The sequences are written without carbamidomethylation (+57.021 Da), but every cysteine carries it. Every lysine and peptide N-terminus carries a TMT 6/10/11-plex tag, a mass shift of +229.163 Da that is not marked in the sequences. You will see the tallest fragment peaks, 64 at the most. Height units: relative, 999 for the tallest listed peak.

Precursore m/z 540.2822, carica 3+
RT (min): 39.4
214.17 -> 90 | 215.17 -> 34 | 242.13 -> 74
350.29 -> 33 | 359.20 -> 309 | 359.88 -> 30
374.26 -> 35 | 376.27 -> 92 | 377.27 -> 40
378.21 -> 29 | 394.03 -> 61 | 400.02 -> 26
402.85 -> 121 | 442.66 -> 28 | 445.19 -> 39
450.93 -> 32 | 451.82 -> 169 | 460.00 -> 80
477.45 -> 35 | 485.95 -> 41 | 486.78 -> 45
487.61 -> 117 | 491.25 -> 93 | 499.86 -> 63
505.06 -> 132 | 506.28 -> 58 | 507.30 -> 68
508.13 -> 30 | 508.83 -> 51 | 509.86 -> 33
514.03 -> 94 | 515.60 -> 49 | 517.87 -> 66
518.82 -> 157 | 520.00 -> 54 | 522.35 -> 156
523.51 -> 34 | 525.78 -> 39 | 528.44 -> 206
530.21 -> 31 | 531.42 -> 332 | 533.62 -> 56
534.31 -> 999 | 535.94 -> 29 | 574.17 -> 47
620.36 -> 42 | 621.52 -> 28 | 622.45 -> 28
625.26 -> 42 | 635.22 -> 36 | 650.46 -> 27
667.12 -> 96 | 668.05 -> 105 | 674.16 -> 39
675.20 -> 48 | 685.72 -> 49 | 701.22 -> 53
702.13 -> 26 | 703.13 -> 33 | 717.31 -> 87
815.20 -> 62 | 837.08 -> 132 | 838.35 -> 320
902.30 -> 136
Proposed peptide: EENVNSPEDK (0.99)
PTMs: only the fixed ones; Mass error: -0.2 ppm; Explained intensity: 37%; Backbone bonds with an ion: 7 of 9; Taxon: Mus musculus; Neutral mass: 1617.825 Da
Peak annotations: 359.20 [b(1)]; 376.27 [y(1)]; 402.85 [y(5)(2+)]; 451.82 [b(6)(2+)]; 460.00 [y(6)(2+)]; 491.25 [y(2)]; 534.31 [parent-H2O(3+)]; 620.36 [y(3)]; 717.31 [y(4)]; 902.30 [b(6)]

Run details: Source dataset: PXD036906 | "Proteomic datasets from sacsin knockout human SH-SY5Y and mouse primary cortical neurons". The sample was obtained from Mus musculus. Digestion: trypsin. Fragmentation was done with CID. Fragment tolerance: 0.5 m/z.